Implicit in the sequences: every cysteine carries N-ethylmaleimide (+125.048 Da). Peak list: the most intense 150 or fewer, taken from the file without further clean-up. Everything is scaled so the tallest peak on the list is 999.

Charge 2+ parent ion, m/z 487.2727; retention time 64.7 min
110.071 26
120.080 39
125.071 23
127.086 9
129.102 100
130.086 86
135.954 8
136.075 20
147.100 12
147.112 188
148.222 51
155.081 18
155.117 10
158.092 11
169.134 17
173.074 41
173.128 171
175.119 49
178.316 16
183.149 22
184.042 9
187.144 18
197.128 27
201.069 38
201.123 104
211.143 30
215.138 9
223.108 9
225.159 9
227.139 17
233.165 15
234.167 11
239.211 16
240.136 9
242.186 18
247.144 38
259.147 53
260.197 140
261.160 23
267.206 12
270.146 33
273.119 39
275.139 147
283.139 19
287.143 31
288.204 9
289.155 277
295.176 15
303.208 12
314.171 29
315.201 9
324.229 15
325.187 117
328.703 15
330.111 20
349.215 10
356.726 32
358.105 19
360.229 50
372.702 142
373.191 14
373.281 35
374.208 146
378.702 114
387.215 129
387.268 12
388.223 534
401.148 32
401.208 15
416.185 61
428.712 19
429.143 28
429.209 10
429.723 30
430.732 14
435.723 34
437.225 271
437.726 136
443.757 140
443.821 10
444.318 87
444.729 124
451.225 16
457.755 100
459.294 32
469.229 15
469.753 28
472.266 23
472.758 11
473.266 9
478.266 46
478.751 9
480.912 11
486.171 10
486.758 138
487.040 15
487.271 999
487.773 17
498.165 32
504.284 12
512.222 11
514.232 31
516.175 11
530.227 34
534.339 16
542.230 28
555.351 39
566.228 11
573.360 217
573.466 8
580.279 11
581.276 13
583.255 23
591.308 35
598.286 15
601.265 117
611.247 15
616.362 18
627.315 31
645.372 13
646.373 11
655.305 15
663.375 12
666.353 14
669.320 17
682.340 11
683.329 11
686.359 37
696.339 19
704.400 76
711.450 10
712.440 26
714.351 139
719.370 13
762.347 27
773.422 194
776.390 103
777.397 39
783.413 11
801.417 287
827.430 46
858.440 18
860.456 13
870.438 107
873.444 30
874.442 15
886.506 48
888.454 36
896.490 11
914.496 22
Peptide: SLS[-18.0106]MEAILK
How sure: high
Molecular formula: C43H76N10O13S
Precursor mass error: -0.6 ppm
Bond coverage: 8 of 8
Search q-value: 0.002
Measured neutral mass: 972.531 Da
Labelled peaks: precursor++ at 487.271; y(5) at 573.360; y(7) at 773.422; y(1) at 147.112; a(2) at 173.128; y(8)++ at 443.757; y(2) at 260.197; b(7) at 714.351; y(7)++ at 387.215; b(6) at 601.265; y(7)-NH3++ at 378.702; b(2) at 201.123; y(1)-H2O at 129.102; y(4) at 444.318; y(1)-NH3 at 130.086; y(6) at 704.400; y(8) at 886.506; precursor-H2O++ at 478.266; b(8) at 827.430; y(5)-H2O at 555.351; y(3) at 373.281; b(5) at 530.227; b(3) at 270.146; int S[-18.0106]MEA at 401.148; int EAI at 314.171; b(6)-H2O at 583.255; int S[-18.0106]ME at 330.111; b(7)-H2O at 696.339; y(2)-H2O at 242.186; precursor++ M+1 at 487.773; b(5)-H2O at 512.222

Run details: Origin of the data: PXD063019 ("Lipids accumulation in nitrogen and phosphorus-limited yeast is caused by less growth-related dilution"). Organisms in this study: Yarrowia lipolytica and Rhodotorula toruloides. Conditions of this sample: strain: IFO0880; material: cells; method: label-free data-dependent acquisition, Orbitrap Fusion Lumos. The peptides come from proteins digested with trypsin. Fragmentation method: HCD.